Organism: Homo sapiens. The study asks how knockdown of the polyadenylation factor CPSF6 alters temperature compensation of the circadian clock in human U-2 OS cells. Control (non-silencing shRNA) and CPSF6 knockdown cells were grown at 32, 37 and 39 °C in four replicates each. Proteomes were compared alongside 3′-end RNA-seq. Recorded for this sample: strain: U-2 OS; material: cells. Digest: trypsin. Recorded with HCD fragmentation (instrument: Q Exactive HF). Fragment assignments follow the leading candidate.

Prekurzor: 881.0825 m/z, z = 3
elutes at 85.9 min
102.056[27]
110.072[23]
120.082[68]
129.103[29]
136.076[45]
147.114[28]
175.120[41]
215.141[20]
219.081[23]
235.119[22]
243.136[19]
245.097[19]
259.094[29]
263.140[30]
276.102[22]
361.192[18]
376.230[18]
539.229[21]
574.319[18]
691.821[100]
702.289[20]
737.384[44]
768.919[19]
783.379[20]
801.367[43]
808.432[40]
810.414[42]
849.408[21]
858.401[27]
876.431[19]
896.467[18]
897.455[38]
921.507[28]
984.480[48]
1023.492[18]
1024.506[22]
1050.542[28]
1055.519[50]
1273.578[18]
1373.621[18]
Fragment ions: y1 at 175.120; y7 at 810.414; y8 at 897.455; y9 at 984.480; y10 at 1055.519; b2 at 245.097; b4 at 539.229; b5 at 702.289; b6 at 801.367; b9-CH4SO at 1023.492; imm E at 102.056; imm F at 120.082; imm Y at 136.076
Possible peptides:
  PM[Oxidation]FFYVTQGQEEIASSGTSYLNR	90%
Modifications: oxidation on M2; Calculated mass: 2640.2166 Da; Precursor error: +3.4 ppm; Bond coverage: 9 of 22; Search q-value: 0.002; From protein: Regulator of nonsense transcripts 1 (UPF1, Q92900); Observed mass: 2640.226 Da; Stretches of unproven order: P1-M2, T7-I13, G17-N22